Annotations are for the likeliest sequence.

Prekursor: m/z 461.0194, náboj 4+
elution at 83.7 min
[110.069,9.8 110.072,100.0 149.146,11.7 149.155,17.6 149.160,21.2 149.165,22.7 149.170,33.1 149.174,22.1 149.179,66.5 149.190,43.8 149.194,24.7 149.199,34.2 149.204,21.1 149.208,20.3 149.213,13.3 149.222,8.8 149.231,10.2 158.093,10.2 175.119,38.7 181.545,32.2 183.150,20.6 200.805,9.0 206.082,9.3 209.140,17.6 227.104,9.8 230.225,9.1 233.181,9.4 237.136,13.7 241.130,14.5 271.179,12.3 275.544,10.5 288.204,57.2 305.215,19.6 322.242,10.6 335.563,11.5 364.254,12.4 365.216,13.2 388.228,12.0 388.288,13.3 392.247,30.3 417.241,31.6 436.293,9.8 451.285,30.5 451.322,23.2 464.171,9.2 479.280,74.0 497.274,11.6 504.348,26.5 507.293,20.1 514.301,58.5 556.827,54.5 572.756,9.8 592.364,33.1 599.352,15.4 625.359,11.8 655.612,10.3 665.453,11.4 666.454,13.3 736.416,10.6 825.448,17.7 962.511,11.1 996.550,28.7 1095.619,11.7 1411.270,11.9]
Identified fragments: y1 175.12, y2 288.20, y4 514.30, y8(2+) 507.29, y9(2+) 556.83, y10(2+) 625.36, b1 392.25, b2 479.28, b3 592.36, b4(2+) 365.22, y1-NH3 158.09, y2-NH3 271.18, y4-NH3 497.27, y8-NH3 996.55, y9-NH3 1095.62, a1 364.25, a2 451.29, int HV-CO 209.14, int EP 227.10, int HV 237.14, immonium H 110.07, whole tag 305.22
Possible sequences:
#1 [TMTpro]-SSIHVTRLEPELR (confidence 0.99)
Monoisotopic mass: 1840.0491 Da
Error: -0.3 ppm
Cleavages seen: 8 of 12
Measured neutral mass: 1840.048 Da
Order not fixed by the main ion series: T6-E9, P10-E11

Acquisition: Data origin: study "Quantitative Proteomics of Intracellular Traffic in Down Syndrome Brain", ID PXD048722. The sample was obtained from Mus musculus. The study asks whether chronic fluoxetine treatment in young adulthood changes the synaptic proteome of the cerebral cortex in the Ts65Dn Down syndrome mouse model compared with euploid littermates. Male trisomic and euploid mice received fluoxetine or water from 28 to 88 days of age (4 per group), and synaptic fractions were compared by multiplexed quantitative proteomics. Sample details: strain: Ts65Dn x B6C3F1 offspring; material: cerebral cortex synaptic fraction; extract: Triton-insoluble synaptic fraction. Protease for the digest: trypsin. Data were collected on Orbitrap Fusion.